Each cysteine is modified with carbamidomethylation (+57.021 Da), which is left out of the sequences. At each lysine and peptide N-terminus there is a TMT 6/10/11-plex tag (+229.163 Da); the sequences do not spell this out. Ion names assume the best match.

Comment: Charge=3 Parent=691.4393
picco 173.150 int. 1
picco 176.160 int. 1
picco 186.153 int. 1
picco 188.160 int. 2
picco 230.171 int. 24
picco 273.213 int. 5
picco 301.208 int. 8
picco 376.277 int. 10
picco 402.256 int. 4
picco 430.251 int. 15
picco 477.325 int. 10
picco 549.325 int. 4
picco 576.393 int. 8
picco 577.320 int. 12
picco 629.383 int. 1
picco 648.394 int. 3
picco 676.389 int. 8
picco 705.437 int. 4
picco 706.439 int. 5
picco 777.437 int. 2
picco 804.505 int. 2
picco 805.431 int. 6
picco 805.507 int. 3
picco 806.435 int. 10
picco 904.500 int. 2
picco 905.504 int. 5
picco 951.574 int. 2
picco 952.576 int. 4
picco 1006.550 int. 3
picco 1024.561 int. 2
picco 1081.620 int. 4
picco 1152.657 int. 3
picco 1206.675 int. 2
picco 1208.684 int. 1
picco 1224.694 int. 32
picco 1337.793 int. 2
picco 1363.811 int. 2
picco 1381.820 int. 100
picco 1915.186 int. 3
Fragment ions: 230.171 whole tag; 376.277 y1; 629.383 b4
Matches: {"QTVAVGVIKNVEK": "60%", "ARPRKISSPTGSK": "5%"}
More than one sequence is compatible with the scan.

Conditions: This one is from Homo sapiens. The sample: strain: iPSC line with NKX2-1 GFP and SFTPC tdTomato reporters; material: iPSC-derived alveolar epithelial type 2 cells; genotype: doxycycline-inducible KRAS G12D in AAVS1; extract: whole proteome; tmt mix: doxycycline vs vehicle. The protease used was trypsin. Spectra were acquired on Q Exactive HF-X. Charge deconvolution was applied to those fragments whose charge was readable.